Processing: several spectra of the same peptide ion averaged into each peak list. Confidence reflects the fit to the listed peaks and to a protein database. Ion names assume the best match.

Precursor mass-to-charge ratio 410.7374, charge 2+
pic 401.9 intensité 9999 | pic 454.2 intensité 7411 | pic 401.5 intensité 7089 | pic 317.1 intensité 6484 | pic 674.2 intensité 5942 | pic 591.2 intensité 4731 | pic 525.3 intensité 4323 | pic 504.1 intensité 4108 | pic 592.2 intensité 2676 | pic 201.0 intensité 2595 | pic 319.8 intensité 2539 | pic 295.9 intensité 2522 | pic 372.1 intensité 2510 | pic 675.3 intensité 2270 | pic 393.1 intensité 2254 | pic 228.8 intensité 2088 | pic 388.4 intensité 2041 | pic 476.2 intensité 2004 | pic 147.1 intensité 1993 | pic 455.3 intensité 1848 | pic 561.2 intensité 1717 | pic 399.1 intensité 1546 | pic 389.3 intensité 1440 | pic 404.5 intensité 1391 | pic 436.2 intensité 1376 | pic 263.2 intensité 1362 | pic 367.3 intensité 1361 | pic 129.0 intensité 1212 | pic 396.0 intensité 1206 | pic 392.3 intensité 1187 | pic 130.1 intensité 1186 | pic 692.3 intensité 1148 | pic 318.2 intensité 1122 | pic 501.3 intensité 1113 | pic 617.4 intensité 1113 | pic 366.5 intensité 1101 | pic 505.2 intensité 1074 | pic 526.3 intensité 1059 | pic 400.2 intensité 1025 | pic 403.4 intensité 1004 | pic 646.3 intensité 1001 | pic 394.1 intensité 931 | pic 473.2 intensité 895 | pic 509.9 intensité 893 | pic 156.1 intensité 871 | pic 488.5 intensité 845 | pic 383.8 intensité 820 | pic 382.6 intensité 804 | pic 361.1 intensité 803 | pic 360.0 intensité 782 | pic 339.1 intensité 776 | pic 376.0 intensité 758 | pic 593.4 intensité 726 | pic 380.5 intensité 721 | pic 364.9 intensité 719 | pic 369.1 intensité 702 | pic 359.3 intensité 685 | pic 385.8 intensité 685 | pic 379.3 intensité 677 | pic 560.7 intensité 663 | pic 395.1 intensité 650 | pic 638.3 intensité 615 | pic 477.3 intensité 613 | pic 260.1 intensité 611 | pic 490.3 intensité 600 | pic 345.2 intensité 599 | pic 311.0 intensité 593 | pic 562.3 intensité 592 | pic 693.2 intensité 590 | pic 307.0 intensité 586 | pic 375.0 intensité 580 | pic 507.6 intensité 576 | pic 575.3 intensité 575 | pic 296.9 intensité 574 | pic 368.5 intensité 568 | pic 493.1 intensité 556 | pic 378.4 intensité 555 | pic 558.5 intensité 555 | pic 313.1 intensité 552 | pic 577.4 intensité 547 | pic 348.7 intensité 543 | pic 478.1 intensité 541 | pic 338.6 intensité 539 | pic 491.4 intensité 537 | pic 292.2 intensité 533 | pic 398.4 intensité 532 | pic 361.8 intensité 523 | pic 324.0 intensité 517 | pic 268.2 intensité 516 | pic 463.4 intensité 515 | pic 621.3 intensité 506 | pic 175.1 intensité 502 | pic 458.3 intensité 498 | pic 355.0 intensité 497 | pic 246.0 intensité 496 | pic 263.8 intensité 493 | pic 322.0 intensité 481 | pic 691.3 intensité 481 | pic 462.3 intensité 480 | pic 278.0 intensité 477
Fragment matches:
* 147.1 = y1
* 260.1 = y2
* 317.1 = y3
* 454.2 = y4
* 525.3 = y5
* 263.2 = y5++
* 638.3 = y6
* 319.8 = y6++
* 295.9 = b3
* 367.3 = b4
* 504.1 = b5
* 561.2 = b6
* 674.2 = b7
* 129.0 = y1-H2O
* 621.3 = y6-NH3
* 278.0 = b3-H2O
* 401.9 = p-H2O++
* 455.3 = y4 13C
* 505.2 = b5 13C
* 526.3 = y5 13C
* 562.3 = b6 13C
* 675.3 = b7 13C
Shortlist:
1. Q(pyro)ALAHGLK (very high, 99%)
Bond coverage: 6 of 7
From protein: Aconitate hydratase, mitochondrial (Aco2, Q9ER34)
Residues: 402-409
Organism: Rattus norvegicus
Order not shown by the fragments: Q1-A2

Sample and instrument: The material is from Rattus norvegicus. Fragmentation: CID. Fragment masses are of low resolution, good to about 0.5 m/z.